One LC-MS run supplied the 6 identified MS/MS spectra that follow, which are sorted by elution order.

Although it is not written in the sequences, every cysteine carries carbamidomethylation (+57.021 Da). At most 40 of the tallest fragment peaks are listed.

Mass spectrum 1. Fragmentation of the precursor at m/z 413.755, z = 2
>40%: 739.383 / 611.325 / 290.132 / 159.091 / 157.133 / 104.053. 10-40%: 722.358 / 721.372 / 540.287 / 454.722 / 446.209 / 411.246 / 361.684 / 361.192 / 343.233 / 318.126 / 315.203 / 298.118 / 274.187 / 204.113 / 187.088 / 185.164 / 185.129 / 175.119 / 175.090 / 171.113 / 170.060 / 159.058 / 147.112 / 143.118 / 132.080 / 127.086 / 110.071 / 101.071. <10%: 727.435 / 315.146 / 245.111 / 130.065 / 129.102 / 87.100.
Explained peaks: {"y1-H2O": 129.102, "a2": 143.118, "y1": 147.112, "b2": 171.113, "y3": 315.203, "y7": 727.435}
Ranked matches:
#1 VALLDPAK (probable, 90%)
Molecular formula: C38H67N9O11
Backbone bonds with an ion: 4 of 7
Observed mass: 825.495 Da

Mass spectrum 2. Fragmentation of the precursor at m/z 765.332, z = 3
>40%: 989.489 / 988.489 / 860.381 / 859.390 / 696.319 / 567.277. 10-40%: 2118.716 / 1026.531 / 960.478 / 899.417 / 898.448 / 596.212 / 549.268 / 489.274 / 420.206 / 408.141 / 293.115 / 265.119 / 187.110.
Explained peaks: {"TY internal": 265.119, "YED internal": 408.141, "y4": 420.206, "y5-H2O": 549.268, "y5": 567.277, "b5": 596.212, "y6": 696.319, "y7": 859.390}
Ranked matches:
#1 TSYEDVTTYNNFYEFGTDK (probable, 90%)
Molecular formula: C103H140N22O38
Backbone bonds with an ion: 5 of 18
Observed mass: 2292.974 Da

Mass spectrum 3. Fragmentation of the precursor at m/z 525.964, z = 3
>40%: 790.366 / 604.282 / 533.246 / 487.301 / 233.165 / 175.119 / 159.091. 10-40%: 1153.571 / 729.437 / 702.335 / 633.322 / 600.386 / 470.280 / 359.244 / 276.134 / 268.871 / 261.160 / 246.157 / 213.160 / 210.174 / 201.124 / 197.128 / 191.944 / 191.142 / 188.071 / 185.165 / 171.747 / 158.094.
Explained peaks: {"y1-NH3": 158.094, "y1": 175.119, "y2": 246.157, "y3": 359.244, "y4-NH3": 470.280, "y4": 487.301, "y5": 600.386, "b5": 633.322, "y6": 729.437}
Ranked matches:
#1 LKEFDLTELQLAR (secure, 99%)
Molecular formula: C71H118N18O22
Backbone bonds with an ion: 7 of 12
Observed mass: 1574.870 Da

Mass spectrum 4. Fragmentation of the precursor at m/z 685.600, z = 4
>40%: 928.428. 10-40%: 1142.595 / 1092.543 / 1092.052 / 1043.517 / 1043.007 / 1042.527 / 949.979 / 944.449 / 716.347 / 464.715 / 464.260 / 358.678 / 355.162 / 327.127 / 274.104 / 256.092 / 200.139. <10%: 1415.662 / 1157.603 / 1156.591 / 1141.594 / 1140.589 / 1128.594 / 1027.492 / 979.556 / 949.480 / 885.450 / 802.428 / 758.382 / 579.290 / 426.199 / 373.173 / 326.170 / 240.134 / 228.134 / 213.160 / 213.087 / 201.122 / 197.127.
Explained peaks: {"PV internal": 197.127, "TV internal": 201.122, "PD internal": 213.087, "LV internal": 213.160, "DGT-H2O internal": 256.092, "DGT internal": 274.104, "PVE internal": 326.170, "y6(2+)": 358.678, "DGTV internal": 373.173, "y4": 464.260, "y8(2+)": 464.715, "y5": 579.290, "y6": 716.347, "y8": 928.428, "y16(2+)": 949.480, "y16(2+)+i": 949.979, "y9": 1027.492, "y18(2+)": 1042.527, "y19(2+)": 1092.052, "y10": 1140.589, "y20(2+)": 1141.594}
Ranked matches:
#1 LADGTVVADERFPVELVPDHDAAFR (probable, 90%)
Molecular formula: C122H187N33O39
Backbone bonds with an ion: 10 of 24
Observed mass: 2738.371 Da

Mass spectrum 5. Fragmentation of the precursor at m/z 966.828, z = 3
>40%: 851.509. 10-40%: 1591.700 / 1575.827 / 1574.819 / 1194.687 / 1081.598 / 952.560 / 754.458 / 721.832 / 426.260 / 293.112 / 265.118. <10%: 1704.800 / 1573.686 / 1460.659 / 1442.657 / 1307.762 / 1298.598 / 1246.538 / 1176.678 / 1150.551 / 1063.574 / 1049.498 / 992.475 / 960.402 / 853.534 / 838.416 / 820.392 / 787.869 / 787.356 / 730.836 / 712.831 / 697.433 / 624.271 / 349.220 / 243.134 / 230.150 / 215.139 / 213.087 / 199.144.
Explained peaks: {"TL internal": 215.139, "IE internal": 243.134, "a2": 265.118, "b2": 293.112, "y7(2+)": 349.220, "y9(2+)": 426.260, "y7": 697.433, "b15-H2O(2+)": 721.832, "b15(2+)": 730.836, "y8": 754.458, "b16-H2O(2+)": 787.356, "y9": 851.509, "y10": 952.560, "b9": 960.402, "y11-H2O": 1063.574, "y11": 1081.598, "y12-H2O": 1176.678, "y12": 1194.687, "b13": 1246.538, "y13": 1307.762, "b15-H2O": 1442.657, "b15": 1460.659, "b16-H2O": 1573.686, "b16": 1591.700, "b17": 1704.800}
Ranked matches:
#1 YESAATAEHAGGTLTMIIETPGPGALLAR (probable, 90%)
Molecular formula: C126H204N34O42S
Backbone bonds with an ion: 11 of 28
Observed mass: 2897.462 Da

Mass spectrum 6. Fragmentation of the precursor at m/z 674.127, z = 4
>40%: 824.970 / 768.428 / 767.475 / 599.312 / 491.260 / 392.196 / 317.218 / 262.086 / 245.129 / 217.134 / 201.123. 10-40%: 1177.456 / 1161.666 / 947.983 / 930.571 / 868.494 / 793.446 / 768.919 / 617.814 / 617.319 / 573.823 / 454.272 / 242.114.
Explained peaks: {"b2": 201.123, "PGS internal": 242.114, "y3": 317.218, "PFF internal": 392.196, "y4": 454.272, "y7": 767.475, "y14(2+)": 768.428, "y15(2+)": 824.970, "y11": 1161.666}
Ranked matches:
#1 ISPFFVPGSIINM[Oxidation]ISGHLSIIHGLK (probable, 90%)
Molecular formula: C126H201N31O32S
Backbone bonds with an ion: 7 of 24
Observed mass: 2692.479 Da

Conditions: The sample under study is from Cupriavidus metallidurans CH34. Recorded for this sample: medium: Tris-buffered mineral salt medium with sodium gluconate. Digestion protease: trypsin. The fragmentation method was HCD, and the measurements were made on Orbitrap Exploris 480.